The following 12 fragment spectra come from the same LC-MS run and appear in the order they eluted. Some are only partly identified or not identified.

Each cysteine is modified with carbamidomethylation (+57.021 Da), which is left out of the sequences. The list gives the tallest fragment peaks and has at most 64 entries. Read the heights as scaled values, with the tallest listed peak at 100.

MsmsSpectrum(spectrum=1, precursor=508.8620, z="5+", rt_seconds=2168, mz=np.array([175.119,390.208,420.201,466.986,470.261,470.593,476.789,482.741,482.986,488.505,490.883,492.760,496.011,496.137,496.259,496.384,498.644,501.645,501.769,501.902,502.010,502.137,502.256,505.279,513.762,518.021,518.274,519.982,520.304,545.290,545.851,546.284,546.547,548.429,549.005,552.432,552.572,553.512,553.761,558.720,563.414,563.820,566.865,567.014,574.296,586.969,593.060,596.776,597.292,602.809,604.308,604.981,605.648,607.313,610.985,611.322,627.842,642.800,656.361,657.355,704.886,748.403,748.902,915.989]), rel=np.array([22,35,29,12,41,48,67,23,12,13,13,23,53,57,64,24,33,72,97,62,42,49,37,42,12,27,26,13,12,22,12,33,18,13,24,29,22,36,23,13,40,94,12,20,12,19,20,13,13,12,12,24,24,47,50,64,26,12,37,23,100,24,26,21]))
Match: NGGELTHPTHSPGQSSPRPVISQR picked at isotope +1
Confidence: 0.90
Close rivals: none in contention
Formula: C106H171N37O36
Assignments:
175.119 y1
390.208 y3
470.261 y13+++
470.593 y13+++ isotope
476.789 y8++
520.304 y9++
563.820 y10++
610.985 y17+++
611.322 y17+++ isotope
656.361 y12++
704.886 y13++
748.403 y14++
748.902 y14++ isotope
915.989 y17++

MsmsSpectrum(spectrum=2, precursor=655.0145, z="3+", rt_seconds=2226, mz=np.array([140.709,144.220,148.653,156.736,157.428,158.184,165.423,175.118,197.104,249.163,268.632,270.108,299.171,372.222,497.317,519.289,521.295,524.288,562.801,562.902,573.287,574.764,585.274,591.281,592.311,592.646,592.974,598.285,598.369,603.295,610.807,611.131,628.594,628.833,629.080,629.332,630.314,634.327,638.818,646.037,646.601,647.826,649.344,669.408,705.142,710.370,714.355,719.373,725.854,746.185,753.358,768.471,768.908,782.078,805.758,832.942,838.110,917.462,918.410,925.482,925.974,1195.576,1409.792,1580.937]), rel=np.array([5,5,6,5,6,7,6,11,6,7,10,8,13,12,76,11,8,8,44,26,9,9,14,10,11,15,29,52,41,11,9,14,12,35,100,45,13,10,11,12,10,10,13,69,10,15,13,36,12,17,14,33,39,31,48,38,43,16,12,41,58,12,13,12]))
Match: IGQQVDREPGDVATPPRK
Confidence: 0.99
Close rivals: none in contention
Formula: C83H139N27O28
Assignments:
249.163 y4++
270.108 int PGD
299.171 b3
497.317 y4
519.289 y10++
598.285 b11++
598.369 y5
638.818 b12-H2O++
647.826 b12++
649.344 p-NH3+++
669.408 y6
710.370 y13-H2O++
719.373 y13++
768.471 y7
768.908 y14++
832.942 y15++
925.482 y17++
1195.576 b11

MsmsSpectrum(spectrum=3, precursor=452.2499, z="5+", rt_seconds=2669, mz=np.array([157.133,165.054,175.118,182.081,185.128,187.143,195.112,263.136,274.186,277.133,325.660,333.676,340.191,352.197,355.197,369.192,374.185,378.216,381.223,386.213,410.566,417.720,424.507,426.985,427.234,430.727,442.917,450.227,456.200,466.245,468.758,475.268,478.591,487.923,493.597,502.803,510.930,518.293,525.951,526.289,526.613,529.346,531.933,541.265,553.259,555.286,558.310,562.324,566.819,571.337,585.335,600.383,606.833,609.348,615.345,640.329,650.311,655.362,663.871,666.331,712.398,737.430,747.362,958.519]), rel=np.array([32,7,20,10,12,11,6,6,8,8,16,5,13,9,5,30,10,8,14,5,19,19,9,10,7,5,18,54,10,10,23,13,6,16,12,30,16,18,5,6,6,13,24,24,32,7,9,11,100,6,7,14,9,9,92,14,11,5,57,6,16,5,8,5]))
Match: ALDDKPPPPPPPVGNRPSIHR
Confidence: 0.99
Close rivals: none in contention
Formula: C101H161N31O28
Assignments:
157.133 a2
175.118 y1
185.128 b2
195.112 int PP
263.136 b5-H2O++
369.192 b7++
378.216 y10+++
410.566 y11+++
417.720 b8++
442.917 y12+++
466.245 b9++
468.758 y8++
475.268 y13+++
518.293 y9++
558.310 y10-NH3++
566.819 y10++
585.335 int PPPPPV
606.833 y11-NH3++
609.348 y5
615.345 y11++
640.329 b6
655.362 y12-NH3++
663.871 y12++
712.398 y13++

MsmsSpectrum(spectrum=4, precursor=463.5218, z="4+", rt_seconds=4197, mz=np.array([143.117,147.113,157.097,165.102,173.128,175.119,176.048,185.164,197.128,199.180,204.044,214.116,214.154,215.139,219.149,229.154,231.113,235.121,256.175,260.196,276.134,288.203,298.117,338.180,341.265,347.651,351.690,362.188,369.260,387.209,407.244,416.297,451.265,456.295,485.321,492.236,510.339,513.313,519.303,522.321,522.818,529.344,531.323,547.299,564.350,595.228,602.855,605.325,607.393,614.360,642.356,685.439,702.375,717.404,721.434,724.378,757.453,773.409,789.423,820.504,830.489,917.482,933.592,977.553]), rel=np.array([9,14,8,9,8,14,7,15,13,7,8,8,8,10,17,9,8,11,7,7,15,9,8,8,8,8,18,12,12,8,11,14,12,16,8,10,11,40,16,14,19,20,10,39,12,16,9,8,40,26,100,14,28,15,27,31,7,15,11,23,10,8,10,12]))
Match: RVLSGEFQIVNPHLLK picked at isotope +1
Confidence: 0.90
Close rivals: none in contention
Formula: C85H140N24O22
Assignments:
147.113 y1
256.175 b2
260.196 y2
341.265 a3
369.260 b3
456.295 b4
485.321 a5
510.339 y4
513.313 b5
522.818 y9-NH3++
531.323 y9++
607.393 y5
614.360 a6
642.356 b6
721.434 y6
789.423 b7
820.504 y7
917.482 b8
933.592 y8

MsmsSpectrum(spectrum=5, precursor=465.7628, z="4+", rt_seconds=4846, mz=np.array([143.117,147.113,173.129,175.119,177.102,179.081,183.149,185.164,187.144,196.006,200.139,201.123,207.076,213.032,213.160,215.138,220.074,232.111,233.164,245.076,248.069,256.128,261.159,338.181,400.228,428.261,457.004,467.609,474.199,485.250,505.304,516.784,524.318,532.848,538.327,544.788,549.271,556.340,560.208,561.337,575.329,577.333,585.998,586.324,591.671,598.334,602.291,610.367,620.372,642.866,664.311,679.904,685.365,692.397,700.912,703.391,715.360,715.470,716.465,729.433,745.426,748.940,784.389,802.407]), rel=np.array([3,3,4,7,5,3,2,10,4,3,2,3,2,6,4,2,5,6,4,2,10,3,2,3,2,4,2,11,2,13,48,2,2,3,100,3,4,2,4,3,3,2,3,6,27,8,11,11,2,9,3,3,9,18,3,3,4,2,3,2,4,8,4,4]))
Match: SCVIVIRVLRDLCTR
Confidence: 0.98
Close rivals: none in contention
Formula: C78H142N26O22S2
Assignments:
175.119 y1
185.164 int VI-CO
213.160 int VI
220.074 a2
248.069 b2
467.609 y11+++
505.304 y12+++
516.784 y8++
538.327 y13+++
586.324 y9-NH3++
591.671 y14+++
642.866 y10-NH3++
664.311 y5
692.397 y11-NH3++
700.912 y11++
748.940 y12-NH3++

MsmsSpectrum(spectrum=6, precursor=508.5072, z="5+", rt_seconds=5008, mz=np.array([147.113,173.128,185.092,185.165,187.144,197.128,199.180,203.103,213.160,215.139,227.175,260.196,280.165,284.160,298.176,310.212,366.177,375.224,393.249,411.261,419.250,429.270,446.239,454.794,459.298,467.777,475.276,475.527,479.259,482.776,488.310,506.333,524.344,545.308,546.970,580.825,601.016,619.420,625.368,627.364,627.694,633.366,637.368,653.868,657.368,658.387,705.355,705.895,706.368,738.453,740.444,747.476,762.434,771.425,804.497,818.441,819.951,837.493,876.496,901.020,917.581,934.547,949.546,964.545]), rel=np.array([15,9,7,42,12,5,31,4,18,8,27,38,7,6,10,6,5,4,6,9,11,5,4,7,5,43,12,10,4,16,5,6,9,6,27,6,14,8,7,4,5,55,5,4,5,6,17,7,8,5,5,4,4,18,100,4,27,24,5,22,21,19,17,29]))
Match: ILITTVPPNLRKLDPELHLDIK
Confidence: 0.90
Close rivals: none in contention
Formula: C117H200N30O32
Assignments:
147.113 y1
199.180 a2
227.175 b2
260.196 y2
280.165 int TVP-H2O
298.176 int TVP
366.177 int HLD
375.224 y3
429.270 int LITT
479.259 int LHLD
482.776 y8++
488.310 y4
524.344 b5-H2O
625.368 y5
633.366 y16+++
705.355 int PELHLD
738.453 y6
949.546 y16++
964.545 y8

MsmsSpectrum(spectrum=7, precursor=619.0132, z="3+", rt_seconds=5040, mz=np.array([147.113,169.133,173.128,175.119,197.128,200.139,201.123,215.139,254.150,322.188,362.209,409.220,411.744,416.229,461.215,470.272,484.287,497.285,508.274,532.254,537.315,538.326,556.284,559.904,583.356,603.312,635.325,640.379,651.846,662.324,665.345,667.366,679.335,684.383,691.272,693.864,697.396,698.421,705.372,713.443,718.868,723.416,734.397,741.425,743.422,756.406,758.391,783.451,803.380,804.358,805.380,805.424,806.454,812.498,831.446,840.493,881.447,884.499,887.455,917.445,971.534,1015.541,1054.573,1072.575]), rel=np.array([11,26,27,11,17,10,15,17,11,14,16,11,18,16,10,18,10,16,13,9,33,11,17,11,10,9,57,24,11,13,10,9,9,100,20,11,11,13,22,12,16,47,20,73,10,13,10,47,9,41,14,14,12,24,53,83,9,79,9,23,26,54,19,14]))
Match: RALELGTVMTVFSFRK
Confidence: 0.99
Close rivals: none in contention
Formula: C84H139N23O22S
Assignments:
147.113 y1
173.128 int TV-CO
201.123 int TV
362.209 b7-H2O++
411.744 b8-H2O++
470.272 b4
508.274 y8++
537.315 y4
583.356 b5
640.379 b6
684.383 y5
723.416 b7-H2O
741.425 b7
783.451 y6
812.498 a8
840.493 b8
884.499 y7
971.534 b9
1015.541 y8
1054.573 b10-H2O
1072.575 b10

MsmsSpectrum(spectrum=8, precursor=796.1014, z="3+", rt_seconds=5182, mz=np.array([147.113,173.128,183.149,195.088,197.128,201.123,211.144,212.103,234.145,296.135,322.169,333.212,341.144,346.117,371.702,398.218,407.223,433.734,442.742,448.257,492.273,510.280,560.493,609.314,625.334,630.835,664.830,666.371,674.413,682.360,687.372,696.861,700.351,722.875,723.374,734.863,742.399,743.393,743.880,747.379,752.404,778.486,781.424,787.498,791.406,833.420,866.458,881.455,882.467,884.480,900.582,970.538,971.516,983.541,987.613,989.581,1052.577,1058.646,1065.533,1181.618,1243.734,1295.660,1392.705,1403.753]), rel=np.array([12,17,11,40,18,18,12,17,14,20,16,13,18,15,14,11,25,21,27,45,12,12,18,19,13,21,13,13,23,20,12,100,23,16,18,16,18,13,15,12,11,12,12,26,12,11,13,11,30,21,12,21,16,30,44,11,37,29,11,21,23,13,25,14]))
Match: GHTPLHVAAVCGQASLIDLLVSK
Confidence: 0.99
Close rivals: none in contention
Formula: C105H176N30O31S
Assignments:
147.113 y1
173.128 int SL-CO
183.149 int PL-CO
195.088 b2
201.123 int SL
211.144 int PL
234.145 y2
296.135 b3
322.169 b6++
333.212 y3
346.117 int CGQ
371.702 b7++
398.218 b8-H2O++
407.223 b8++
433.734 b9-H2O++
442.742 b9++
492.273 b10++
664.830 b13++
674.413 y6
700.351 b14++
734.863 b15-H2O++
742.399 b7
743.393 y14-NH3++
787.498 y7
791.406 b16-H2O++
866.458 b9-H2O
884.480 b9
900.582 y8
983.541 b10
987.613 y9
1058.646 y10
1243.734 y12
1403.753 y13

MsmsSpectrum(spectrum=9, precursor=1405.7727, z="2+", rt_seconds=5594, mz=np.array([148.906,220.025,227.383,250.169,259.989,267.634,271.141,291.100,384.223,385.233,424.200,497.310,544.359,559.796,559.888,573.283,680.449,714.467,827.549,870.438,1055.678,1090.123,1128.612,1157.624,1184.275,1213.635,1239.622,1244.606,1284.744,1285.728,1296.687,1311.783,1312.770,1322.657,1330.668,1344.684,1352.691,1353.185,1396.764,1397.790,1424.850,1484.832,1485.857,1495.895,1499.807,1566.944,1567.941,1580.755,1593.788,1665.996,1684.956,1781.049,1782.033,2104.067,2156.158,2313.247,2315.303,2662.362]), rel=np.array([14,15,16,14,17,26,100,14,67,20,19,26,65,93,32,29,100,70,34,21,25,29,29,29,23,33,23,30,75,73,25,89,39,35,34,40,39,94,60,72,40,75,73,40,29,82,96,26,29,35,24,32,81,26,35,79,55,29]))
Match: AAQLIGTCSQNVAAIQEQVLGLGALRK picked at isotope +1
Confidence: 0.90
Close rivals: none in contention
Formula: C120H209N37O38S
Assignments:
271.141 b3
384.223 b4
497.310 b5
544.359 y5
714.467 y7
827.549 y8
1128.612 y21++
1311.783 y12
1396.764 p-NH3++
1424.850 y13
1495.895 y14
1566.944 y15
1567.941 y15 isotope
1665.996 y16
2313.247 y22

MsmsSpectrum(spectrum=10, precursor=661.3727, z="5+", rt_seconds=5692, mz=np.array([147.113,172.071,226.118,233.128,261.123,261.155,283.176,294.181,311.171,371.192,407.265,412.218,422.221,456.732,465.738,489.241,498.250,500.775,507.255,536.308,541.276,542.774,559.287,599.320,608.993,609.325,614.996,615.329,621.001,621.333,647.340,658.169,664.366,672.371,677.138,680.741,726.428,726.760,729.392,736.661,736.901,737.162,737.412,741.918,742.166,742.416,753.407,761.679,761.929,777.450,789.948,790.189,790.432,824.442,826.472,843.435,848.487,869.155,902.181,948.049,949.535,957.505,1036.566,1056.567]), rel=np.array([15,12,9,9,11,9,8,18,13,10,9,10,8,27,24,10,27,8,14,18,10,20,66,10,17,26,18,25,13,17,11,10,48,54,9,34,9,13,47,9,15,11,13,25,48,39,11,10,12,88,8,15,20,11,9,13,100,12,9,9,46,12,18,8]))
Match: [Gln->pyro-Glu]-QVKPYVEEGLHPQIIIRAFRTATQLAVNK
Confidence: 0.90
Close rivals: none in contention
Formula: C151H244N42O41
Assignments:
147.113 y1
261.155 y2
498.250 b9-H2O++
507.255 b9++
599.320 b5
680.741 y18+++
726.428 y19+++
726.760 y19+++ isotope
826.472 y8-H2O
869.155 y23+++
902.181 y24+++

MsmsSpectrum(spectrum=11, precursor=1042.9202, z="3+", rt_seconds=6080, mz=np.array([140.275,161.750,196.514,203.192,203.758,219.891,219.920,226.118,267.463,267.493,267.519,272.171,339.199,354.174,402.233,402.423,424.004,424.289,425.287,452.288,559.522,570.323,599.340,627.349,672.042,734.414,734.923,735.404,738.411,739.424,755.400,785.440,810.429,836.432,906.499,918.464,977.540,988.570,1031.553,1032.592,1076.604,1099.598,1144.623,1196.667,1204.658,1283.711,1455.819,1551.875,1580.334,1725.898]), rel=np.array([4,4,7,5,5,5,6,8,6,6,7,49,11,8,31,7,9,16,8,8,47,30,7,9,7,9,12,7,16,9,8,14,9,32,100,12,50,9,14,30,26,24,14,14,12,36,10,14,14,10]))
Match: AGGITQVQYILPTLPQQLQVAPAPAPAPGTK picked at isotope +1
Confidence: 0.90
Close rivals: none in contention
Formula: C143H233N37O41
Assignments:
226.118 int PQ
339.199 int LPQ
354.174 int PQQ
402.233 y4
570.323 y6
627.349 b7
738.411 y8
755.400 b8
906.499 y10
918.464 b9
977.540 y11
1031.553 b10
1076.604 y12
1144.623 b11
1204.658 y13
1455.819 b14

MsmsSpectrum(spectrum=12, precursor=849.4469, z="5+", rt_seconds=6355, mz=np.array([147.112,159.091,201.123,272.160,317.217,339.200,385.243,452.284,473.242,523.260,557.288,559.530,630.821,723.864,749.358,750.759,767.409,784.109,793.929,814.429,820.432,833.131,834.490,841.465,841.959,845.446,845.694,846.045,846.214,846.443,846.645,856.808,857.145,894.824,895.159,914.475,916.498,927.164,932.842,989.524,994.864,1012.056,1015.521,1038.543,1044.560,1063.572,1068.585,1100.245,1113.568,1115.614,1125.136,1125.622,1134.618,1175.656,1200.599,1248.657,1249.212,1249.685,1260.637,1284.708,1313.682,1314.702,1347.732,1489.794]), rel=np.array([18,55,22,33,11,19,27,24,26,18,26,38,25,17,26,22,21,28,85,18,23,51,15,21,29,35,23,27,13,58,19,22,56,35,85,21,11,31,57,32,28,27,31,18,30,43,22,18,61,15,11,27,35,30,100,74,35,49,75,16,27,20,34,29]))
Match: VTGQHPEVPPAFWNN[Deamidated]AFTLLSAVSLPRREPTVSSFYVK
Confidence: 0.30
Close rivals: VTGQHPEVPPAFWNNAFTLLSAVSLPRREPTVSSFYVK picked at isotope +1 0.30; VTGQHPEVPPAFWN[Deamidated]NAFTLLSAVSLPRREPTVSSFYVK 0.25
Assignments for the first candidate:
147.112 y1
159.091 imm. W
201.123 b2
272.160 int LSA
385.243 int LLSA
473.242 b9++
523.260 b5
557.288 b11++
630.821 b12++
723.864 b13++
749.358 b7
784.109 y21+++
833.131 y22+++
846.045 p-NH3^5
856.808 y23+++
857.145 y23+++ isotope
895.159 y24+++
1012.056 y18++
1068.585 y19++
1100.245 y29+++
1113.568 b11
1125.136 y20++
1175.656 y21++
1260.637 b12
1284.708 y23++

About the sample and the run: Species of origin: Homo sapiens. Proteins were proteolysed with trypsin. MS/MS fragmentation: HCD.